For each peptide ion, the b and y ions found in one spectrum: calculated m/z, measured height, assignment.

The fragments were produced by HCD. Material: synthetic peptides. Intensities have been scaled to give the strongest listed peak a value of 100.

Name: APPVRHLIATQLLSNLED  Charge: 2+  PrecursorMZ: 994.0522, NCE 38
134.045 5 y1
169.097 34 b2
263.087 7 y2
266.150 9 b3
365.218 7 b4
478.295 35 b9 2+
521.319 24 b5
528.819 20 b10 2+
592.849 100 b11 2+
649.391 52 b12 2+
658.378 15 b6
749.449 7 b14 2+
771.462 31 b7
884.547 55 b8
955.584 31 b9
1056.631 15 b10
1184.690 32 b11
1297.774 21 b12
1410.858 6 b13

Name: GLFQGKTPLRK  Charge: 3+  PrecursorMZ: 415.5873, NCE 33
147.113 14 y1
171.113 22 b2
257.179 11 y4 2+
303.214 5 y2
307.703 4 y5 2+
318.181 3 b3
371.750 3 y6 2+
400.261 17 y7 2+
416.298 10 y3
464.290 17 y8 2+
513.351 100 y4
537.825 59 y9 2+
614.398 61 y5
732.404 3 b7
742.493 14 y6
799.515 99 y7
927.573 7 y8

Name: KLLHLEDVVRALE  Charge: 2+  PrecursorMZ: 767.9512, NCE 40
148.060 9 y1
242.186 10 b2
261.145 7 y2
332.182 1 y3
355.270 16 b3
425.245 7 b7 2+
474.779 2 b8 2+
488.283 14 y4
492.329 21 b4
587.351 12 y5
590.820 43 y10 2+
602.364 4 b10 2+
605.413 6 b5
637.883 2 b11 2+
647.362 5 y11 2+
686.420 63 y6
694.425 2 b12 2+
703.904 4 y12 2+
734.456 2 b6
801.446 41 y7
849.483 7 b7
930.489 76 y8
948.551 4 b8
1043.573 100 y9
1047.620 1 b9
1180.632 43 y10
1293.716 11 y11
1406.800 1 y12

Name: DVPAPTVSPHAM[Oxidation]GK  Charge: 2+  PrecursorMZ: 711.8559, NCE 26
147.113 1 y1
204.134 1 y2
215.103 4 b2
312.155 7 b3
351.170 1 y3
383.193 5 b4
421.713 1 y8 2+
422.207 1 y4
520.763 64 y10 2+
556.282 5 y11 2+
559.266 1 y5
604.808 100 y12 2+
654.342 2 y13 2+
656.318 5 y6
680.361 1 b7
743.350 9 y7
767.393 1 b8
842.419 3 y8
943.467 2 y9
1001.505 1 b10
1040.519 32 y10
1111.556 3 y11
1208.609 6 y12

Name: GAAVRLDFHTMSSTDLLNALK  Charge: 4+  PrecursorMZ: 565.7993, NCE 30
129.066 5 b2
147.113 18 y1
200.103 4 b3
260.197 9 y2
299.171 20 b4
331.234 9 y3
445.277 52 y4
484.259 7 b9 2+
534.783 22 b10 2+
558.361 64 y5
600.303 11 b11 2+
643.819 21 b12 2+
671.445 17 y6
683.383 11 b7
737.859 6 b14 2+
795.372 100 b15 2+
851.914 16 b16 2+
967.511 5 b9

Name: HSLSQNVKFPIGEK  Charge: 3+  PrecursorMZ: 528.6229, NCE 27
147.113 24 y1
225.098 27 b2
272.160 3 y5 2+
276.155 4 y2
277.140 1 b5 2+
333.177 18 y3
334.162 12 b6 2+
338.182 4 b3
345.695 4 y6 2+
383.696 2 b7 2+
409.742 12 y7 2+
425.214 6 b4
446.261 3 y4
447.743 2 b8 2+
459.276 5 y8 2+
516.298 5 y9 2+
521.277 26 b9 2+
543.314 48 y5
553.273 16 b5
569.804 3 b10 2+
623.843 20 y11 2+
626.346 9 b11 2+
654.857 7 b12 2+
667.316 50 b6
680.385 45 y12 2+
690.382 65 y6
719.378 18 b13 2+
723.901 100 y13 2+
766.384 35 b7
818.477 48 y7
894.479 4 b8
917.545 6 y8
1031.588 5 y9
1246.679 2 y11

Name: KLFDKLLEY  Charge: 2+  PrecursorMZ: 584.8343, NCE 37
182.081 51 y1
242.186 19 b2
311.124 6 y2
373.234 3 b6 2+
389.255 11 b3
424.208 2 y3
429.776 3 b7 2+
494.297 4 b8 2+
504.282 100 b4
537.292 1 y4
632.377 19 b5
665.387 8 y5
745.461 21 b6
780.414 7 y6
858.545 10 b7
927.482 13 y7
987.587 5 b8
1040.566 5 y8

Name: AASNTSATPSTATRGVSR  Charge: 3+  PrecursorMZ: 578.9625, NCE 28
143.081 13 b2
175.119 1 y1
230.114 6 b3
344.156 4 b4
373.717 1 y7 2+
445.204 6 b5
467.757 1 y9 2+
516.283 33 y10 2+
532.236 1 b6
566.807 30 y11 2+
602.326 50 y12 2+
645.842 100 y13 2+
659.323 1 b14 2+
696.365 59 y14 2+
753.387 24 y15 2+
796.903 37 y16 2+
801.374 4 b9
832.422 1 y17 2+

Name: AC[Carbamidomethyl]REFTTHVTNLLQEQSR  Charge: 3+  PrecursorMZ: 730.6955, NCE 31
175.119 11 y1
262.151 4 y2
388.176 4 b3
390.210 9 y3
502.224 100 b8 2+
519.252 16 y4
551.759 43 b9 2+
602.282 27 b10 2+
647.311 39 y5
659.304 34 b11 2+
662.852 8 y11 2+
715.846 34 b12 2+
760.395 53 y6
765.335 8 b6
772.388 11 b13 2+
836.417 6 b14 2+
866.383 52 b7
873.479 27 y7
900.939 5 b15 2+
987.522 39 y8
1003.441 18 b8
1088.569 85 y9
1102.510 8 b9
1187.638 24 y10